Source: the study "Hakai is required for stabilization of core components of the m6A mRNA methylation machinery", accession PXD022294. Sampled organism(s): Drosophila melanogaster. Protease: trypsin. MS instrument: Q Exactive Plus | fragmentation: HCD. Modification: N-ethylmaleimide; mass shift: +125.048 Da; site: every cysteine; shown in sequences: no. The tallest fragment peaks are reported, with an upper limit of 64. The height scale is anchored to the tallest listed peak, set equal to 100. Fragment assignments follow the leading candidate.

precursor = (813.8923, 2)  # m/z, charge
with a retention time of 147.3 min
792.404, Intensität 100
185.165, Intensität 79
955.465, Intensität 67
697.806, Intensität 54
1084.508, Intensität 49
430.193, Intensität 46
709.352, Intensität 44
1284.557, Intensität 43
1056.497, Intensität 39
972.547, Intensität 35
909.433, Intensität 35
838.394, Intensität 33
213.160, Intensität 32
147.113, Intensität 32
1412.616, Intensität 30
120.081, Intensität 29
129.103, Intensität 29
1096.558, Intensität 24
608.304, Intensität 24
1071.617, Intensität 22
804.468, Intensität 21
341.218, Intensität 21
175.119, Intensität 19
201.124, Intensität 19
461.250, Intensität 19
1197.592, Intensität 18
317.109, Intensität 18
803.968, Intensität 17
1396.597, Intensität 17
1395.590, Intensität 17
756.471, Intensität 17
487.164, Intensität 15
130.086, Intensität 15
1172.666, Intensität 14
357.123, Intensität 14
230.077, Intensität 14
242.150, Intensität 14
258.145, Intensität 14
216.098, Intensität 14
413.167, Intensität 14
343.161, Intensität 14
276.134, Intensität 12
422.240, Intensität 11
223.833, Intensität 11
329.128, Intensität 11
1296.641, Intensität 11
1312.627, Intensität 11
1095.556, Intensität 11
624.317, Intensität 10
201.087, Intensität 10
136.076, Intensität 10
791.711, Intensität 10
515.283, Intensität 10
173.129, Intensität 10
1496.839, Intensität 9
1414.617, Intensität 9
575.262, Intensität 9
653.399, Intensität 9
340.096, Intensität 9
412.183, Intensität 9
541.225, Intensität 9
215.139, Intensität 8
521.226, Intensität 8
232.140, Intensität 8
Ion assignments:
y1 +K 147.113
y4 +GWA 461.250
y5 +Y 624.317
y7 +PA 792.404
y8 +Y 955.465
y9 +E 1084.508
y10 +L 1197.592
y11 +D 1312.627
b2 +LS 201.124
b4 +ND 430.193
y1-H2O 129.103
y1-NH3 130.086
b4-H2O 412.183
b4-NH3 413.167
a2 173.129
int(SND) 317.109
int(NDL) 343.161
int(DLEY) 521.226
int(PAYGW) 575.262
Imm-Y 136.076
Interpretation: LSNDLEYPAYGWAK
ID confidence: near certain
Modified residues: none
Elemental formula: C76H107N17O23
Precursor error: -1.6 ppm
Share of listed intensity explained: 36%
Bonds covered: 9 of 13
Measured neutral mass: 1625.770 Da